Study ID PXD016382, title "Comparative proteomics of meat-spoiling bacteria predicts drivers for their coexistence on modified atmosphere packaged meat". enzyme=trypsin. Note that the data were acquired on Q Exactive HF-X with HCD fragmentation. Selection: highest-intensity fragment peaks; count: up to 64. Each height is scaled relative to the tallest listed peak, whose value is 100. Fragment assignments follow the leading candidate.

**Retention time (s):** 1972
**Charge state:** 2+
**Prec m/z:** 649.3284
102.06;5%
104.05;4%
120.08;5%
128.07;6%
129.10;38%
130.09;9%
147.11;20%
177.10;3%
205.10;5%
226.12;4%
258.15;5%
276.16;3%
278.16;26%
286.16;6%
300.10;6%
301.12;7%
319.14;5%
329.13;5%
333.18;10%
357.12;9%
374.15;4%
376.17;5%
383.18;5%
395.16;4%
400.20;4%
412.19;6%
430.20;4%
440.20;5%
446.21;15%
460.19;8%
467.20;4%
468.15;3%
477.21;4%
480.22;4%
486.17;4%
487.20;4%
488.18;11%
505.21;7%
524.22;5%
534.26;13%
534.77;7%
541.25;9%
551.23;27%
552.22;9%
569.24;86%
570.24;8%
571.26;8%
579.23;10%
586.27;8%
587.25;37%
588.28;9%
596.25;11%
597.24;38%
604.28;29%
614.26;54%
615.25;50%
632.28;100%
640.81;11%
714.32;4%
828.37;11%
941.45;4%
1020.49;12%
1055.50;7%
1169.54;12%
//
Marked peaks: 147.11 y1 +K, 278.16 y2 +M, 480.22 y4 +SD, 714.32 y6 +SF, 828.37 y7 +N, 941.45 y8 +I, 1055.50 y9 +N, 1169.54 y10 +N, 1020.49 b9, 129.10 y1-H2O, 130.09 y1-NH3, 226.12 b2-NH3, 640.81 precursor-NH3²⁺, 104.05 immonium M, 120.08 immonium F
Call: KNNINSFSDMK
Confidence: fairly high
Modified residues: none
Chemical formula: C54H88N16O19S
Monoisotopic mass: 1296.6132 Da
Precursor mass error: +22.3 ppm
Explained intensity: 20%
Measured neutral mass: 1296.642 Da